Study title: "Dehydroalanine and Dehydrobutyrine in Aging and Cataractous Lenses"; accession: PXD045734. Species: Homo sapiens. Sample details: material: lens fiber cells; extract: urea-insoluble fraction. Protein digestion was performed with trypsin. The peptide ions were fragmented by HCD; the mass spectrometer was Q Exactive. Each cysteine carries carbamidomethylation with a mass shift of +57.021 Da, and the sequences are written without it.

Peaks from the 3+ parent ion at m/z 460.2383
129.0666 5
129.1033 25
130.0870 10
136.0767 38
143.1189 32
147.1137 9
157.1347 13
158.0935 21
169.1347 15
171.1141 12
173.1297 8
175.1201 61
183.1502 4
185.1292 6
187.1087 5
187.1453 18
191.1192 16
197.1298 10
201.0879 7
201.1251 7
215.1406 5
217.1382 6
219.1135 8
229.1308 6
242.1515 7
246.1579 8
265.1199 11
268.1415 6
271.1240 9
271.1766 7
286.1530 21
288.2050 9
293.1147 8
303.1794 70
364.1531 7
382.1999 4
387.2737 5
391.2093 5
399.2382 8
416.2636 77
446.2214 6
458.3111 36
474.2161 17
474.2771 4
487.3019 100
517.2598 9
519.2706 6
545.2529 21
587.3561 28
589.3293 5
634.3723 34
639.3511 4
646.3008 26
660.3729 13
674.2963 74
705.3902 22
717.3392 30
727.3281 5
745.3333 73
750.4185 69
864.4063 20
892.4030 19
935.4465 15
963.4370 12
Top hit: MRGEAEAFAIGAR - firm, 99%
Theoretical neutral mass: 1377.6823 Da
Intensity explained: 67%
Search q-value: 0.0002
From protein: Flotillin-1 (FLOT1, O75955)
Protein positions: 318-330
Species: Homo sapiens
Order not fixed by the main ion series: M1-E4
Fragment assignments:
129.0666 5 int(GA)
129.1033 25 unassigned
130.0870 10 unassigned
136.0767 38 unassigned
143.1189 32 int(IG-CO)
147.1137 9 unassigned
157.1347 13 int(AI-CO)
158.0935 21 y1-NH3
169.1347 15 unassigned
171.1141 12 int(IG)
173.1297 8 unassigned
175.1201 61 y1
183.1502 4 unassigned
185.1292 6 int(AI)
187.1087 5 unassigned
187.1453 18 unassigned
191.1192 16 int(AF-CO)
197.1298 10 unassigned
201.0879 7 int(EA)
201.1251 7 unassigned
215.1406 5 unassigned
217.1382 6 unassigned
219.1135 8 int(AF)
229.1308 6 y2-NH3
242.1515 7 int(AIG)
246.1579 8 y2
265.1199 11 unassigned
268.1415 6 unassigned
271.1240 9 b2-NH3
271.1766 7 unassigned
286.1530 21 y3-NH3
288.2050 9 unassigned
293.1147 8 unassigned
303.1794 70 y3
364.1531 7 unassigned
382.1999 4 unassigned
387.2737 5 unassigned
391.2093 5 unassigned
399.2382 8 y4-NH3
416.2636 77 y4
446.2214 6 a4
458.3111 36 unassigned
474.2161 17 b4
474.2771 4 unassigned
487.3019 100 y5
517.2598 9 a5
519.2706 6 unassigned
545.2529 21 b5
587.3561 28 unassigned
589.3293 5 unassigned
634.3723 34 y6
639.3511 4 unassigned
646.3008 26 a6
660.3729 13 unassigned
674.2963 74 b6
705.3902 22 unassigned
717.3392 30 a7
727.3281 5 b7-H2O
745.3333 73 b7
750.4185 69 unassigned
864.4063 20 a8
892.4030 19 b8
935.4465 15 a9
963.4370 12 b9